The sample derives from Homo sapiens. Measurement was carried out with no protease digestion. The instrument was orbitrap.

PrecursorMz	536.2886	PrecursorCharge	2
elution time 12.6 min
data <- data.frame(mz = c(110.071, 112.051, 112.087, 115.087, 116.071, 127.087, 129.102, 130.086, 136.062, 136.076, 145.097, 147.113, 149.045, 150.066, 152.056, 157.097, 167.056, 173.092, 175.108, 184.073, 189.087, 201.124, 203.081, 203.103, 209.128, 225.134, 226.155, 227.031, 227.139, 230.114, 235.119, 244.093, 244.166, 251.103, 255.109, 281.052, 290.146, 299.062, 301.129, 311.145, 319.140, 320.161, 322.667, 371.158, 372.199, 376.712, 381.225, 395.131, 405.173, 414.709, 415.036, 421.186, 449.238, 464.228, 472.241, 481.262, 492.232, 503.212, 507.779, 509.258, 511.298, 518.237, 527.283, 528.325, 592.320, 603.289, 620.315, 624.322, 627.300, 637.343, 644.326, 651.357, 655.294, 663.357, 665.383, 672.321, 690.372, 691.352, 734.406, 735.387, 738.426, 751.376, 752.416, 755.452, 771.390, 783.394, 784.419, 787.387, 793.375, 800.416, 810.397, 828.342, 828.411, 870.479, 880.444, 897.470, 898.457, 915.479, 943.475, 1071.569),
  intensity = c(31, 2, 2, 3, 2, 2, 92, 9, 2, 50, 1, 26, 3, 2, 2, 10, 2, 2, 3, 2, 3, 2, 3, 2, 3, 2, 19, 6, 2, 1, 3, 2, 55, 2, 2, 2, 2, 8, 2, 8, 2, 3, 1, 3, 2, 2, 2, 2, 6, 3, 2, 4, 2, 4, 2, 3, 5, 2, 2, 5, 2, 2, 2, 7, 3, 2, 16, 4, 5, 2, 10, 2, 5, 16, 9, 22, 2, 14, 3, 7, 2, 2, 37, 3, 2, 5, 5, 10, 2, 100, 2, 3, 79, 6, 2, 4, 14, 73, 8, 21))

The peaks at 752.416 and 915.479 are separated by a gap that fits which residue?
Delta = 163.063; match: tyrosine (Y) (residue mass 163.063).

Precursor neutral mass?
1070.563 Da, i.e. (m/z − 1.00728) × 2.

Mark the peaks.
147.11 (y1) | 244.17 (y2) | 381.23 (y3) | 665.38 (y6) | 752.42 (y7) | 376.71 (y7^2+) | 915.48 (y8) | 507.78 (y9^2+) | 157.10 (b2) | 320.16 (b3) | 620.32 (b6) | 691.35 (b7) | 828.41 (b8) | 414.71 (b8^2+) | 130.09 (y1-NH3) | 226.16 (y2-H2O) | 227.14 (y2-NH3) | 734.41 (y7-H2O) | 735.39 (y7-NH3) | 897.47 (y8-H2O) | 898.46 (y8-NH3) | 449.24 (y8-H2O^2+) | 603.29 (b6-NH3) | 810.40 (b8-H2O) | 129.10 (a2) | 592.32 (a6) | 663.36 (a7) | 800.42 (a8) | 527.28 (p-H2O^2+) | 1071.57 (p) | 235.12 (internal HP) | 251.10 (internal YS) | 372.20 (internal SGRA) | 464.23 (internal YSGR) | 110.07 (immonium H) | 112.09 (immonium R-NH3) | 136.08 (immonium Y)

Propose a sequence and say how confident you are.
GVYSGRAHPK 99%

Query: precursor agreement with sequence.
Theoretical m/z = 536.2883, thus error = +0.5 ppm.

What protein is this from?
Calcyphosin (CAPS, Q13938), residues 206 to 215.

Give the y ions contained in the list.
y1, y2, y3, y6, y7, y8 and y9.

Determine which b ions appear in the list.
b2, b3, b6, b7 and b8.